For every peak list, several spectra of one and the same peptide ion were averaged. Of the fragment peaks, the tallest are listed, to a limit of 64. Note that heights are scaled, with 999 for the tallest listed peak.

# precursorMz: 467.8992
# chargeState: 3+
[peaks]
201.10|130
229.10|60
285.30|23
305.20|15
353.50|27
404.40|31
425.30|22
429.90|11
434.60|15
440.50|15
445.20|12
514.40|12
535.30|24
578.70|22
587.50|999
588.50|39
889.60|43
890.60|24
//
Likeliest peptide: DLFHPEQMVTGK
Conf.: 0.90
Lower-ranked matches: none in contention
Modifications: none
Calculated mass: 1400.6758 Da
Explained intensity: 88%
Bonds covered: 5 of 11
From protein: Tubulin alpha-1 chain (nda2, P04688)
Residues whose order the peaks leave open: D1-L2, F3-H4, P5-Q7, T10-K12
Peak identities: 201.10: a2, 229.10: b2, 305.20: y3, 404.40: y4, 425.30: b7-H2O^2, 535.30: y5, 587.50: y10^2, 889.60: y8, 890.60: y8 M+1

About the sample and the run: Sample: Schizosaccharomyces pombe. The peptide ions were fragmented by CID. Expect fragment mass errors of up to 0.5 m/z.